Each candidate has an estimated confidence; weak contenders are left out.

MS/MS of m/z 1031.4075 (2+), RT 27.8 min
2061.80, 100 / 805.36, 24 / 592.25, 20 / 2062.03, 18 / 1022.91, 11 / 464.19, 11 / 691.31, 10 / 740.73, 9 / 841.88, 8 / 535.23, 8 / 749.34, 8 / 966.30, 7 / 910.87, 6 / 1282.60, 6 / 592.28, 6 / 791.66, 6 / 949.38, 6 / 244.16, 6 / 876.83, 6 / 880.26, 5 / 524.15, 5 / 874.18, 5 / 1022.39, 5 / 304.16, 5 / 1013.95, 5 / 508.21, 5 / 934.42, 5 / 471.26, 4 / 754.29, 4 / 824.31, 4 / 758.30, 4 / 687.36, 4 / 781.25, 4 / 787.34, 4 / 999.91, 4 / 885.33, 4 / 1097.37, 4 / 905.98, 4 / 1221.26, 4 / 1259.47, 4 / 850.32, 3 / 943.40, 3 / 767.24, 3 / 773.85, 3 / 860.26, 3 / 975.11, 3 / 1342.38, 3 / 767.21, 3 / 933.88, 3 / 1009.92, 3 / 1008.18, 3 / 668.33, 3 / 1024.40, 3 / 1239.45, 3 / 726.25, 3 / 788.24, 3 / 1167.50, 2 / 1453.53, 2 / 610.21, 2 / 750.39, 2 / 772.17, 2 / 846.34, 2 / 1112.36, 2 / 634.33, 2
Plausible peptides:
  ENEM[Oxidation]C[Carbamidomethyl]TNSFQGGVGAC[Carbamidomethyl]ER, fairly confident, 90%
Modifications: oxidation on M4, carbamidomethylation on C5 and carbamidomethylation on C16; Molecular formula: C79H124N26O33S3; Calculated mass: 2060.7986 Da; Precursor error: +0.9 ppm; Intensity explained: 48%; Cleavages seen: 8 of 17; Neutral mass: 2060.800 Da
Fragment annotation:
2061.80, 100 = precursor / 805.36, 24 = y8 / 592.25, 20 = y5 / 2062.03, 18 = ? / 1022.91, 11 = precursor-NH3++ / 464.19, 11 = y3 / 691.31, 10 = y6 / 740.73, 9 = ? / 841.88, 8 = ? / 535.23, 8 = y4 / 749.34, 8 = ? / 966.30, 7 = ? / 910.87, 6 = ? / 1282.60, 6 = ? / 592.28, 6 = ? / 791.66, 6 = ? / 949.38, 6 = ? / 244.16, 6 = ? / 876.83, 6 = ? / 880.26, 5 = ? / 524.15, 5 = ? / 874.18, 5 = ? / 1022.39, 5 = precursor-H2O++ / 304.16, 5 = y2 / 1013.95, 5 = ? / 508.21, 5 = ? / 934.42, 5 = ? / 471.26, 4 = ? / 754.29, 4 = ? / 824.31, 4 = ? / 758.30, 4 = ? / 687.36, 4 = ? / 781.25, 4 = b6 / 787.34, 4 = y8-H2O / 999.91, 4 = ? / 885.33, 4 = ? / 1097.37, 4 = ? / 905.98, 4 = ? / 1221.26, 4 = ? / 1259.47, 4 = ? / 850.32, 3 = ? / 943.40, 3 = ? / 767.24, 3 = ? / 773.85, 3 = ? / 860.26, 3 = ? / 975.11, 3 = ? / 1342.38, 3 = ? / 767.21, 3 = ? / 933.88, 3 = ? / 1009.92, 3 = ? / 1008.18, 3 = ? / 668.33, 3 = ? / 1024.40, 3 = ? / 1239.45, 3 = b10-H2O / 726.25, 3 = ? / 788.24, 3 = ? / 1167.50, 2 = y11 / 1453.53, 2 = b13-NH3 / 610.21, 2 = ? / 750.39, 2 = ? / 772.17, 2 = ? / 846.34, 2 = ? / 1112.36, 2 = b9-NH3 / 634.33, 2 = ?

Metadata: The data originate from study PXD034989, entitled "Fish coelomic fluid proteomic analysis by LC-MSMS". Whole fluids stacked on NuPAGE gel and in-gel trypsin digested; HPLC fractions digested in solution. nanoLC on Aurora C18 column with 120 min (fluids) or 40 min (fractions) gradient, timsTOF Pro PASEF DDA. The sample was digested using trypsin. Instrument = timsTOF Pro.